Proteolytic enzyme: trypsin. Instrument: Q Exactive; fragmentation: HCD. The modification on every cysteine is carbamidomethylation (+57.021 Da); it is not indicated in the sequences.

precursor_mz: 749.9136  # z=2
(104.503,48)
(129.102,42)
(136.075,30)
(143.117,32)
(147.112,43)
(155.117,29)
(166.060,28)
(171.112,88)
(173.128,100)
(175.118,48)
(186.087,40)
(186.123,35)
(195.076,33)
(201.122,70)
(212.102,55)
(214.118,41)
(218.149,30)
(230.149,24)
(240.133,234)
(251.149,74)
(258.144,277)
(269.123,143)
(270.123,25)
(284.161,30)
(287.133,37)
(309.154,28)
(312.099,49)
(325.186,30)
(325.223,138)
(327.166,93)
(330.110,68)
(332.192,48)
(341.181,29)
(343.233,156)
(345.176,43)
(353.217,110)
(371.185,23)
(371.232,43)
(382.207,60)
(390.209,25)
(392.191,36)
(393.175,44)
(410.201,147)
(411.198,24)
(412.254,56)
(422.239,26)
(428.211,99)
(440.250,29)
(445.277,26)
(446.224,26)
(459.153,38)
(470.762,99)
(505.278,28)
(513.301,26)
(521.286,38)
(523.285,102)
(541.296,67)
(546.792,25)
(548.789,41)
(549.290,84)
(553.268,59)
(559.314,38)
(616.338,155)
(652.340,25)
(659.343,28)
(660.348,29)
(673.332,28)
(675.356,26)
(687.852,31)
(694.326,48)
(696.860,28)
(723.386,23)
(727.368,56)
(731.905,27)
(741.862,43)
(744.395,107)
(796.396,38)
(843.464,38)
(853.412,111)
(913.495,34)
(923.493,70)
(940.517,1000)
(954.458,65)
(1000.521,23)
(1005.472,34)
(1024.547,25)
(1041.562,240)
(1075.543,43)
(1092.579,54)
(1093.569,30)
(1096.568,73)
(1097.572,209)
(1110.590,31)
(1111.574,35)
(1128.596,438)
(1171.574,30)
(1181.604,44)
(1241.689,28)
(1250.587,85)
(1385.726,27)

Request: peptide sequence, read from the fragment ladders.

The precursor is at m/z 749.9136, its charge is 2+, and its neutral mass is 1497.813 Da.

y series, C-terminal residue first, counted from water plus a proton (19.018):
y1 147.112: +128.094 = K
y2 218.149: +71.037 = A
y3 332.192: +114.043 = N
y4 445.277: +113.085 = L/I
y6 616.338: +171.061 = maybe G + N; order not shown
y7 744.395: +128.057 = Q
y8 843.464: +99.069 = V
y10 1041.562: +198.098 = maybe P + T; order not shown
y12 1241.689: +200.127 = maybe L/I + S, or T + V; order not shown
y14 1385.726: +144.037 = maybe G + S; order not shown
MH+ exceeds the last y ion by 113.09, corresponding to L/I

b series, read from the N-terminus, beginning at a proton (1.007):
b2 171.112: +170.105 = maybe A + V, or G + L/I; order not shown
b3 258.144: +87.032 = S
b(n) 940.517: +682.373 = residues left unassigned

The complement of y 1385.726 lies 57.01 from b 171.112: G
The complement of y 616.338 lies 57.03 from b 940.517: G
The complement of y 445.277 lies 114.03 from b 940.517: N

That gives LGS<200.127><198.098>VQGNLNAK; these steps do not settle the rest. Read L as L or I.

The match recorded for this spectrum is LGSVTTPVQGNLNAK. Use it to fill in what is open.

200.127: VT, 200.116 by calculation
198.098: TP, 198.100 by calculation
Total: 1497.815 Da calculated, 1497.813 Da from the precursor.

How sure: firm
Fragment assignments: 147.112 [y1], 218.149 [y2], 332.192 [y3], 445.277 [y4], 616.338 [y6], 744.395 [y7], 843.464 [y8], 422.239 [y8²⁺], 470.762 [y9²⁺], 1041.562 [y10], 521.286 [y10²⁺], 1241.689 [y12], 1385.726 [y14], 171.112 [b2], 258.144 [b3], 940.517 [b10], 129.102 [y1-H2O], 201.122 [y2-NH3], 727.368 [y7-NH3], 1024.547 [y10-NH3], 240.133 [b3-H2O], 440.250 [b5-H2O], 541.296 [b6-H2O], 143.117 [a2], 230.149 [a3], 186.087 [QG internal], 325.186 [PVQ internal], 345.176 [GSVT internal], 382.207 [PVQG internal]